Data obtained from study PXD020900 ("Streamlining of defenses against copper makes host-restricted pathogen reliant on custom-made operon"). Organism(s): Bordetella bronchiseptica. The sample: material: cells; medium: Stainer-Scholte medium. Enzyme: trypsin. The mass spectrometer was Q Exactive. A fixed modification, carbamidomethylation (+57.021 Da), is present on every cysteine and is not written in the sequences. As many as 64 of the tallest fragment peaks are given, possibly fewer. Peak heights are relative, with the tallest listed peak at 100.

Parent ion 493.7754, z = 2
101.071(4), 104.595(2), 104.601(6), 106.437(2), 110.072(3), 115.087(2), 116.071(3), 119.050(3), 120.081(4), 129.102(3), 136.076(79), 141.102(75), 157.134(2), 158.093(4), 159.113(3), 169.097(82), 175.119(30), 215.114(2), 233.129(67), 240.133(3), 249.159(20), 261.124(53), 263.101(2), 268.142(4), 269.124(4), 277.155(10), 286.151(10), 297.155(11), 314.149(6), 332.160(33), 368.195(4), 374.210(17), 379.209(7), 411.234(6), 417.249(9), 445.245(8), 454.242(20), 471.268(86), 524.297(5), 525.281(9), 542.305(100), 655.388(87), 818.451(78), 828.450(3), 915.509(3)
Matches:
- APYIAPAQR, 0.99
Theoretical neutral mass: 985.5345 Da
Share of listed intensity explained: 93%
Bond coverage: 6 of 8
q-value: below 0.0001
Protein: Acetyl-CoA C-acyltransferase (L490_3211, A0ABR4R9I9)
Taxon: Bordetella bronchiseptica
Residues whose order the peaks leave open: P6-Q8
Fragment annotation: immonium Q = 101.071 | immonium Y = 136.076 | a(2) = 141.102 | y(1)-NH3 = 158.093 | b(2) = 169.097 | y(1) = 175.119 | internal PY-CO = 233.129 | internal APA = 240.133 | internal YI-CO = 249.159 | internal PY = 261.124 | internal YI = 277.155 | y(2)-NH3 = 286.151 | internal PAQ = 297.155 | b(3)-H2O = 314.149 | b(3) = 332.160 | internal APAQ = 368.195 | internal PYI = 374.210 | a(4) = 417.249 | b(4) = 445.245 | y(4)-NH3 = 454.242 | y(4) = 471.268 | y(5)-NH3 = 525.281 | y(5) = 542.305 | y(6) = 655.388 | y(7) = 818.451 | y(8) = 915.509